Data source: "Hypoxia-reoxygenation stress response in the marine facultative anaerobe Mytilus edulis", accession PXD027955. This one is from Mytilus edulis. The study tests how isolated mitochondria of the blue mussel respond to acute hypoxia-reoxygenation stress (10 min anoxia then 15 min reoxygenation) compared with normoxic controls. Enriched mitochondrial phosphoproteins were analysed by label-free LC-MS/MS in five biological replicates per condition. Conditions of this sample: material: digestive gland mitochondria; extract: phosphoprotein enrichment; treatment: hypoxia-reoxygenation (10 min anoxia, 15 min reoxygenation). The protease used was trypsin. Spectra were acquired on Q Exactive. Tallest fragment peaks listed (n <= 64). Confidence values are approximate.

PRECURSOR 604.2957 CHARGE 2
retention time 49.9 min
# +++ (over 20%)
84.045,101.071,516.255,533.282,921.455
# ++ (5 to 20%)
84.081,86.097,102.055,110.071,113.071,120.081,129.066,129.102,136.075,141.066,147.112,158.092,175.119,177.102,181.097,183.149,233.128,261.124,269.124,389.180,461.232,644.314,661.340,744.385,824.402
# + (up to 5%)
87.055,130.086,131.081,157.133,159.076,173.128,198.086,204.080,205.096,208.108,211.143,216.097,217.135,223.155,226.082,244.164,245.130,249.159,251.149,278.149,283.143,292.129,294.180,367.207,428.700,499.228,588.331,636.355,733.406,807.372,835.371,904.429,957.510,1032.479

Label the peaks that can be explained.
175.119 is y1 +R, 533.282 is y4 +PFN, 661.340 is y5 +Q, 824.402 is y6 +Y, 921.455 is y7 +P, 461.232 is y7(2+), 159.076 is b2 +AS, 158.092 is y1-NH3, 516.255 is y4-NH3, 644.314 is y5-NH3, 807.372 is y6-NH3, 904.429 is y7-NH3, 1032.479 is y8-NH3, 141.066 is b2-H2O, 269.124 is b3-H2O, 131.081 is a2, 198.086 is int(SQ-H2O), 216.097 is int(SQ), 217.135 is int(PF-CO), 233.128 is int(PY-CO), 245.130 is int(PF), 261.124 is int(PY), 292.129 is int(YQ), 389.180 is int(QPY), 84.045 is immonium Q-NH3, 87.055 is immonium N, 101.071 is immonium Q, 120.081 is immonium F, 136.075 is immonium Y

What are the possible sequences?
1. ASQPYQPFNR: 99%

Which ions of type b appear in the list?
b2.

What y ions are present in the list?
y1, y4, y5, y6 and y7.